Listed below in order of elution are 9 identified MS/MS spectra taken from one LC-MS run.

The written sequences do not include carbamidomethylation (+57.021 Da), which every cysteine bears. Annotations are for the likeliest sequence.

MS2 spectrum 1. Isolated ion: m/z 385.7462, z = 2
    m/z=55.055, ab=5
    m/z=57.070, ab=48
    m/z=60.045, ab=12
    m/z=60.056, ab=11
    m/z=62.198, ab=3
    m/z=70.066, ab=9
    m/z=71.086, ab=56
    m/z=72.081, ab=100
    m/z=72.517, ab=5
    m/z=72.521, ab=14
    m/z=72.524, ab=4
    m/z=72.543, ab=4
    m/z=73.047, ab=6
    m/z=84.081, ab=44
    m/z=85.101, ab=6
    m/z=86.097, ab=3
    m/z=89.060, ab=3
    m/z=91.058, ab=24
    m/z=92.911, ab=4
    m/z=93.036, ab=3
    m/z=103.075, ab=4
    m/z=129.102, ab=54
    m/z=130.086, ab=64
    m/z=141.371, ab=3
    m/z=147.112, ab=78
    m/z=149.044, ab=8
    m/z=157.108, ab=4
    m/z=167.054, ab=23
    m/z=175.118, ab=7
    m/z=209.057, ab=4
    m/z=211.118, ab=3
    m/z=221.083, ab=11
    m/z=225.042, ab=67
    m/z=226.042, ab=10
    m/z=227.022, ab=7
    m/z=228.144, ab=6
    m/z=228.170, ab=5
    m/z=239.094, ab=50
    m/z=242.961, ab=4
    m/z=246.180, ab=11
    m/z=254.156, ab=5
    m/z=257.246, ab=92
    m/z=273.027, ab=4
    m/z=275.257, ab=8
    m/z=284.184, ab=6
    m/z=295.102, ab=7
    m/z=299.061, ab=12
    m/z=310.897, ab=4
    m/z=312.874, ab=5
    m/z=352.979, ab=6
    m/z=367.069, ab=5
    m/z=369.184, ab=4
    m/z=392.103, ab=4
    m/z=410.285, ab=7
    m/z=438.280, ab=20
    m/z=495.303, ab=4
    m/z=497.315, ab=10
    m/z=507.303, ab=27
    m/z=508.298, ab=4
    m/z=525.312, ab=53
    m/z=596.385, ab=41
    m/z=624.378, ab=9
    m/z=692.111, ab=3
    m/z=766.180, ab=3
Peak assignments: 147.112 = y1; 246.180 = y2; 228.144 = b2; 438.280 = b4; 525.312 = b5; 624.378 = b6; 129.102 = y1-H2O; 130.086 = y1-NH3; 228.170 = y2-H2O; 211.118 = b2-NH3; 507.303 = b5-H2O; 254.156 = b5-H2O²⁺; 410.285 = a4; 497.315 = a5; 596.385 = a6; 60.045 = immonium S; 70.066 = immonium P; 72.081 = immonium V; 84.081 = immonium K-NH3; 86.097 = immonium L/I
Best hit: RAPLSVK
Posterior probability: 95%
Could also be: none in contention
Modified residues: none
Calculated mass: 769.4810 Da
Mass error: -4.1 ppm
Share of listed intensity explained: 50%
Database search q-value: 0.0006
Residues whose order the peaks leave open: R1-A2, P3-L4

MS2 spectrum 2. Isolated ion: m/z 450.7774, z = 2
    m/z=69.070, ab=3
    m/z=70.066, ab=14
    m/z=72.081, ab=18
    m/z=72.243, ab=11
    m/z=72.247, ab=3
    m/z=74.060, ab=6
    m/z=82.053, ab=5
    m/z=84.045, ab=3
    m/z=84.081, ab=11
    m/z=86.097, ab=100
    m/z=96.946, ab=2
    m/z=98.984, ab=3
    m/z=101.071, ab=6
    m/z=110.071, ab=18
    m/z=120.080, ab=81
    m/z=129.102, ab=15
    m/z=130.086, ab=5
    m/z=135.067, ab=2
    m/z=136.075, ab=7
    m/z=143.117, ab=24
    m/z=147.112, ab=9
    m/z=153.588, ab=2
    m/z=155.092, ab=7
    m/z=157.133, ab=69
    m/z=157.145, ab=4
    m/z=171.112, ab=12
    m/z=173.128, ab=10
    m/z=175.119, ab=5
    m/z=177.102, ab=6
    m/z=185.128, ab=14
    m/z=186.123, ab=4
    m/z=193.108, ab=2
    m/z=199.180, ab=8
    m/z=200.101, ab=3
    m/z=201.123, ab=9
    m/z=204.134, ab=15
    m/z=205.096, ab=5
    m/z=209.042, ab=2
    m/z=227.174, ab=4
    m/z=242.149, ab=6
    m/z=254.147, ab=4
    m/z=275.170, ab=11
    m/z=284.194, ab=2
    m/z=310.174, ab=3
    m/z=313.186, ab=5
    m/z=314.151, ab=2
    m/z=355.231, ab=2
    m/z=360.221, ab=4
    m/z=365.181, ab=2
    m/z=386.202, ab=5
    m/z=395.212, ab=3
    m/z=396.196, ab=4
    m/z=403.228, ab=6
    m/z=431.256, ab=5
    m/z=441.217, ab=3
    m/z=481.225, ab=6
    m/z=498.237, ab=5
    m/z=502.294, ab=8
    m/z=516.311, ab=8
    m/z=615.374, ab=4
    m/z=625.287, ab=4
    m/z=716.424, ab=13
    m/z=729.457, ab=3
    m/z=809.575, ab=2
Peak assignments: 147.112 = y1; 204.134 = y2; 275.170 = y3; 403.228 = y4; 516.311 = y5; 716.424 = y7; 185.128 = b2; 129.102 = y1-H2O; 130.086 = y1-NH3; 186.123 = y2-H2O; 386.202 = y4-NH3; 254.147 = b3-H2O; 157.133 = a2; 313.186 = int(IQA); 355.231 = int(LIQ); 84.045 = immonium Q-NH3; 84.081 = immonium K-NH3; 86.097 = immonium L/I; 101.071 = immonium Q
Best hit: AISLIQAGK
Posterior probability: 99%
Could also be: none in contention
Modified residues: none
Calculated mass: 899.5440 Da
Mass error: -4.2 ppm
Share of listed intensity explained: 47%
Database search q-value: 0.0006
Residues whose order the peaks leave open: A1-I2, S3-L4
Probable co-eluting peptide: AVILAAGVGK, 2+, precursor 449.79. Ions: 171.112 = b2; 284.194 = b3; 360.221 = y4; 431.256 = y5; 502.294 = y6

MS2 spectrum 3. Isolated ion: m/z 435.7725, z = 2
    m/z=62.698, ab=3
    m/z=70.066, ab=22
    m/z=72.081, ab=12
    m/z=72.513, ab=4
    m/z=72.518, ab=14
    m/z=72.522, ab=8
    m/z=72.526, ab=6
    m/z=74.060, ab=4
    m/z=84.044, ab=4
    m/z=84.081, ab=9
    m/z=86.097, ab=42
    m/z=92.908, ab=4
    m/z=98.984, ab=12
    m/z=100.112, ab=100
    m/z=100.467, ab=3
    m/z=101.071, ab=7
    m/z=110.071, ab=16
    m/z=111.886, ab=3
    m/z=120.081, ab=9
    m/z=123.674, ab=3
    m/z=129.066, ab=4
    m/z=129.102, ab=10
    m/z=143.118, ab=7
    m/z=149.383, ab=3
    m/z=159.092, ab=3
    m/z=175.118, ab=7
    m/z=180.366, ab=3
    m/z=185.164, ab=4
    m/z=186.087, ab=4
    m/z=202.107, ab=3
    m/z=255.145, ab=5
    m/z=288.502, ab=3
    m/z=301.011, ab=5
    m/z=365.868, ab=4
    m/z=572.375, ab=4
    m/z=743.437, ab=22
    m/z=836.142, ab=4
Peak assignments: 572.375 = y6; 129.066 = b2; 186.087 = b3; 129.102 = y1-H2O; 101.071 = a2; 84.081 = immonium K-NH3; 86.097 = immonium L/I
Best hit: GAGLGLAIAK
Posterior probability: 90%
Could also be: none in contention
Modified residues: none
Calculated mass: 869.5335 Da
Mass error: -3.4 ppm
Share of listed intensity explained: 21%
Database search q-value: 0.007
Residues whose order the peaks leave open: G1-A2, G5-K10

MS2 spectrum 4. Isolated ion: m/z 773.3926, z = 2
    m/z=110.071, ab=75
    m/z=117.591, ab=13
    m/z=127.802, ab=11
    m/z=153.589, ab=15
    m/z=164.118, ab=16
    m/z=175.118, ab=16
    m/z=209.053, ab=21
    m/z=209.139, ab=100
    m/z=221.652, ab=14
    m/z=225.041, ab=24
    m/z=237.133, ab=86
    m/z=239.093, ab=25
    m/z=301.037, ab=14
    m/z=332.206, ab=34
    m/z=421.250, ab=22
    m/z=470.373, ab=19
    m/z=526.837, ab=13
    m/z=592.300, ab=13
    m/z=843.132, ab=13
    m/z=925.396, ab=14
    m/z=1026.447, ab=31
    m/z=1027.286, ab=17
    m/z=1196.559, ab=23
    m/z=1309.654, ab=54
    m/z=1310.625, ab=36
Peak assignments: 175.118 = y1; 925.396 = y7; 1026.447 = y8; 1196.559 = y10; 1309.654 = y11; 237.133 = b2; 421.250 = b4; 332.206 = b3-H2O; 209.139 = a2; 110.071 = immonium H
Best hit: HVLAVTQAVCEYR
Posterior probability: 90%
Could also be: none in contention
Modified residues: only the fixed ones
Calculated mass: 1544.7769 Da
Mass error: -4.1 ppm
Share of listed intensity explained: 63%
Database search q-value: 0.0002
Residues whose order the peaks leave open: H1-V2, Q7-Y12

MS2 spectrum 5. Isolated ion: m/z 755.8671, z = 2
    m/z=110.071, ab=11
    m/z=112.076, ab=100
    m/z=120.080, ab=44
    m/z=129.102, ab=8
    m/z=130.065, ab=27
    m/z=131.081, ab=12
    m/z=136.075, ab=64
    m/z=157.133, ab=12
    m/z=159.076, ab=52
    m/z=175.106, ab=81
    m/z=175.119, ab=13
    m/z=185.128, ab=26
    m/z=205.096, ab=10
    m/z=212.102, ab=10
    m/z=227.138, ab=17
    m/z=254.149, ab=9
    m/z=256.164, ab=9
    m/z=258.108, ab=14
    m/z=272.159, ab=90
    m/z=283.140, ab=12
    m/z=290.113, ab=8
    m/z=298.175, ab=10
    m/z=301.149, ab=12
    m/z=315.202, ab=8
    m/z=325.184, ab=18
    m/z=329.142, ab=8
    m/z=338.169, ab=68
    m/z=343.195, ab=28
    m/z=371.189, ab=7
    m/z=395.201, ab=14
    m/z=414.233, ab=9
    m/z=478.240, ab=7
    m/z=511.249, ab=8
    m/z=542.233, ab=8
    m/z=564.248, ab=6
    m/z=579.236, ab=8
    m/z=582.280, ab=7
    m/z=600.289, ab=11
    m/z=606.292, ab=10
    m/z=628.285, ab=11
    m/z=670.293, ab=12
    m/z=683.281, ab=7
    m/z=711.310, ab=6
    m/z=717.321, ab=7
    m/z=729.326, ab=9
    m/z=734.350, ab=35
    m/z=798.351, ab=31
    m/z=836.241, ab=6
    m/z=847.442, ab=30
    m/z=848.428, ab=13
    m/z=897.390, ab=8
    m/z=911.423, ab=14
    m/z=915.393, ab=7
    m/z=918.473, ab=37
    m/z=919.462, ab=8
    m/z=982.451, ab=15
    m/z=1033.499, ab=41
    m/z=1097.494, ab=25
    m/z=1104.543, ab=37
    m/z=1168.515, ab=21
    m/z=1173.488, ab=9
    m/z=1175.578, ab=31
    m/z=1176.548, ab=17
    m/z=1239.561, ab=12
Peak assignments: 175.119 = y1; 395.201 = y3; 542.233 = y4; 670.293 = y5; 798.351 = y6; 911.423 = y7; 1097.494 = y9; 1239.561 = y11; 159.076 = b2; 272.159 = b3; 343.195 = b4; 414.233 = b5; 600.289 = b7; 478.240 = y4-CH4SO; 606.292 = y5-CH4SO; 734.350 = y6-CH4SO; 918.473 = y8-CH4SO; 1033.499 = y9-CH4SO; 1175.578 = y11-CH4SO; 254.149 = b3-H2O; 325.184 = b4-H2O; 511.249 = b6-H2O; 582.280 = b7-H2O; 131.081 = a2; 315.202 = a4; 256.164 = int(ALA); 258.108 = int(AAD); 329.142 = int(AADA); 371.189 = int(LAAD); 136.075 = immonium Y
Best hit: SALAADALQQM(+15.99)GYR
Posterior probability: 99%
Could also be: none in contention
Modified residues: oxidation on M11
Calculated mass: 1509.7246 Da
Mass error: -3.3 ppm
Share of listed intensity explained: 49%
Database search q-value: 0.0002
Residues whose order the peaks leave open: S1-A2, D6-A7, G12-Y13

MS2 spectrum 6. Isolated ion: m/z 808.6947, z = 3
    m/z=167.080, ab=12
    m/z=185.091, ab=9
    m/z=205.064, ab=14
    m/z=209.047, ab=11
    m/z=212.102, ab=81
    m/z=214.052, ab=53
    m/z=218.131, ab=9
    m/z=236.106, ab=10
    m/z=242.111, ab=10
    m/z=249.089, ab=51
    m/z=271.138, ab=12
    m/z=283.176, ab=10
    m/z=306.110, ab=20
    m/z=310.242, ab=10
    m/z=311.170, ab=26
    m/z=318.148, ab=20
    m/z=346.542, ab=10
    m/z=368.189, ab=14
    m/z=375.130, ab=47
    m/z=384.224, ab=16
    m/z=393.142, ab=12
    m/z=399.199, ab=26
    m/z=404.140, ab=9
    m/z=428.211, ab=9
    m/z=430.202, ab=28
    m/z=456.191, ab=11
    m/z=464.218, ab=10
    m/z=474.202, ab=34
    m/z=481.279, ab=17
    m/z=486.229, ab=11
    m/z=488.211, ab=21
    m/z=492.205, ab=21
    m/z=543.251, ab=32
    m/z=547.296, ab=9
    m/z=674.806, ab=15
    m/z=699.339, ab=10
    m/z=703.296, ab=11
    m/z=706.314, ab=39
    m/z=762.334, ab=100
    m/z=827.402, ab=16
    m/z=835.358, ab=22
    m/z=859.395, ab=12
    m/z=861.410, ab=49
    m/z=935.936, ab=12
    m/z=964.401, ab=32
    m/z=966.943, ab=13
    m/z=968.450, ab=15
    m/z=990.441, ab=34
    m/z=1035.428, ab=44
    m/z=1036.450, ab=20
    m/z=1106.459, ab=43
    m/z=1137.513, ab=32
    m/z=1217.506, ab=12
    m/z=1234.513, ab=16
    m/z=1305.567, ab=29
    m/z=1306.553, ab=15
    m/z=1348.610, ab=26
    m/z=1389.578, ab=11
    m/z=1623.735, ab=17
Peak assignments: 399.199 = y3; 486.229 = y4; 543.251 = y5; 706.314 = y6; 835.358 = y7; 964.401 = y8; 1035.428 = y9; 1106.459 = y10; 1234.513 = y11; 1305.567 = y12; 966.943 = y18²⁺; 249.089 = b2; 306.110 = b3; 393.142 = b4; 492.205 = b5; 703.296 = b7; 859.395 = b9; 1217.506 = y11-NH3; 185.091 = b2-CH4SO; 242.111 = b3-CH4SO; 375.130 = b4-H2O; 428.211 = b5-CH4SO; 474.202 = b5-H2O; 464.218 = a5; 205.064 = int(M(+15.99)G); 212.102 = int(PN); 271.138 = int(NVG); 311.170 = int(VPN); 318.148 = int(GLM(+15.99)); 368.189 = int(PNVG); 384.224 = int(NVGL)
Best hit: TM(+15.99)GSVPNVGLM(+15.99)AQAAEEYGSHDK
Posterior probability: 99%
Could also be: none in contention
Modified residues: oxidation on M2 and oxidation on M11
Calculated mass: 2423.0733 Da
Mass error: -4.6 ppm
Share of listed intensity explained: 56%
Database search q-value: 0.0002
Residues whose order the peaks leave open: T1-M2, P6-N7, V8-G9, L10-M11, H21-K23

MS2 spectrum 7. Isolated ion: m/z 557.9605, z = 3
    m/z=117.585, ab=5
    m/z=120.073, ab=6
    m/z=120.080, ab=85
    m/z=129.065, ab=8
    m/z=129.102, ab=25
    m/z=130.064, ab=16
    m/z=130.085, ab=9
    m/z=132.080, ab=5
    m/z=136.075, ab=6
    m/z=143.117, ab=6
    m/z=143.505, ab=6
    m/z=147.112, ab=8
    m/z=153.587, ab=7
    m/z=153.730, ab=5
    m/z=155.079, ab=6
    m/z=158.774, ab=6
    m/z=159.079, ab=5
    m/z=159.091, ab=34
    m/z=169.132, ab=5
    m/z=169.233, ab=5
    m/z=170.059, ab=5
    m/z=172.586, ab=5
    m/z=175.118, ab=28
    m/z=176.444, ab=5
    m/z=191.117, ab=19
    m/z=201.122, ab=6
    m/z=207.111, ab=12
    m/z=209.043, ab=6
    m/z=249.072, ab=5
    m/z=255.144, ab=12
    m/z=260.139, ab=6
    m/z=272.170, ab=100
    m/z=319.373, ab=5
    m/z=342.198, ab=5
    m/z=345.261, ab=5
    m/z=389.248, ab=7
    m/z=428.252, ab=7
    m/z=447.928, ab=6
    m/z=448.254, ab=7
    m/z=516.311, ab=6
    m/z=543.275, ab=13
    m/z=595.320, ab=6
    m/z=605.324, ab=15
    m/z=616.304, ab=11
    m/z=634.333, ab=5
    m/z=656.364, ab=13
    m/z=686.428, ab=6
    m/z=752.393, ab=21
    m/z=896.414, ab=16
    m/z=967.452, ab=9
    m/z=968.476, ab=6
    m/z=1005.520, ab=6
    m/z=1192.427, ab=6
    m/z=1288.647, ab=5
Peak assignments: 175.118 = y1; 272.170 = y2; 616.304 = y5; 428.252 = b4; 543.275 = b5; 656.364 = b6; 255.144 = y2-NH3; 634.333 = b11-H2O²⁺; 159.079 = a2; 159.091 = immonium W
Best hit: GEKIDIITWTQDPR
Posterior probability: 90%
Could also be: none in contention
Modified residues: none
Calculated mass: 1670.8628 Da
Mass error: -1.9 ppm
Share of listed intensity explained: 35%
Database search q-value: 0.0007
Residues whose order the peaks leave open: G1-I4, I7-W9, T10-D12

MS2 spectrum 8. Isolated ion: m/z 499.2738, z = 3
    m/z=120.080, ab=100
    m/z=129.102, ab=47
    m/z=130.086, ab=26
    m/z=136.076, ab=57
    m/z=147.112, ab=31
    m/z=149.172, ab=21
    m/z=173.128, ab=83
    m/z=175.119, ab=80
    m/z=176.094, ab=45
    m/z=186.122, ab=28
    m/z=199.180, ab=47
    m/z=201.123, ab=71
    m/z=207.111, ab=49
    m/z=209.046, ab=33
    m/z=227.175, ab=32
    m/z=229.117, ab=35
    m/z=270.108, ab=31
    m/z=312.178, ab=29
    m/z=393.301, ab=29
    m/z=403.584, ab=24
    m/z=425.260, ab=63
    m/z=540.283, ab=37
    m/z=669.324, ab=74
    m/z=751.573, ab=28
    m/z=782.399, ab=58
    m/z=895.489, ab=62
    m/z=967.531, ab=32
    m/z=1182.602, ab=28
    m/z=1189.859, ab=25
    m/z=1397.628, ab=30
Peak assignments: 175.119 = y1; 312.178 = y2; 425.260 = y3; 540.283 = y4; 669.324 = y5; 782.399 = y6; 895.489 = y7; 1182.602 = y10; 201.123 = b2; 173.128 = a2
Best hit: LSIDTALLEDIHR
Posterior probability: 99%
Could also be: none in contention
Modified residues: none
Calculated mass: 1494.8042 Da
Mass error: -3.1 ppm
Share of listed intensity explained: 44%
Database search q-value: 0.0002
Residues whose order the peaks leave open: L1-S2, D4-A6

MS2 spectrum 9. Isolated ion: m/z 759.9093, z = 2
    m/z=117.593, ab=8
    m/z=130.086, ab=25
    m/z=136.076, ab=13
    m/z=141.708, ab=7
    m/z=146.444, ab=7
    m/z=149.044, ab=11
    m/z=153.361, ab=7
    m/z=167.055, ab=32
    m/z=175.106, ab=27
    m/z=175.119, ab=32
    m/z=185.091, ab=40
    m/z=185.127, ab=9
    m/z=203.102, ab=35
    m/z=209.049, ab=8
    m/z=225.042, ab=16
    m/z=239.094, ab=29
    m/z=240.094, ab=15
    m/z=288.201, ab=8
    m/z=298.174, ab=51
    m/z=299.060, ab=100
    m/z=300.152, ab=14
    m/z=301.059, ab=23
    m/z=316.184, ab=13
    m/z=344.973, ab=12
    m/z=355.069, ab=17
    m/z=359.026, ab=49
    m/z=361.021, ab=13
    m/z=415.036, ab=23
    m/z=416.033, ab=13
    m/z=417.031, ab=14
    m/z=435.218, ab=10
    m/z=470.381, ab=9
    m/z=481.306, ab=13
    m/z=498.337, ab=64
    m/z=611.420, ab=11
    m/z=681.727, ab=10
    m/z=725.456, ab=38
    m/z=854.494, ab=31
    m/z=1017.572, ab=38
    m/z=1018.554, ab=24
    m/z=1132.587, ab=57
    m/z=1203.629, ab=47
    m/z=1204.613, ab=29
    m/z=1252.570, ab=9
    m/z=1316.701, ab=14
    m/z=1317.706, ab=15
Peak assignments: 175.119 = y1; 288.201 = y2; 498.337 = y4; 611.420 = y5; 725.456 = y6; 854.494 = y7; 1017.572 = y8; 1132.587 = y9; 1203.629 = y10; 1316.701 = y11; 203.102 = b2; 316.184 = b3; 481.306 = y4-NH3; 185.091 = b2-H2O; 298.174 = b3-H2O; 175.106 = a2; 185.127 = int(LA); 300.152 = int(LAD); 136.076 = immonium Y; 1317.706 = y11 isotope
Best hit: TTLADYENLPLLR
Posterior probability: 99%
Could also be: none in contention
Modified residues: none
Calculated mass: 1517.8090 Da
Mass error: -3.2 ppm
Share of listed intensity explained: 52%
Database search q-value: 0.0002
Residues whose order the peaks leave open: P10-L11

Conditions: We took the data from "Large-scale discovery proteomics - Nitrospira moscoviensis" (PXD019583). The sample derives from Nitrospira moscoviensis. Soluble proteins: bead/sonication lysis, TCA precipitation, urea, DTT/IAM, trypsin, high pH RP fractionation (8 fractions). Membranes: French press, ultracentrifugation, DDM solubilisation, LysC/trypsin/chymotrypsin digests, Oasis HLB. Nano-LC DDA on Q Exactive Plus, duplicate injections. Enzyme: trypsin.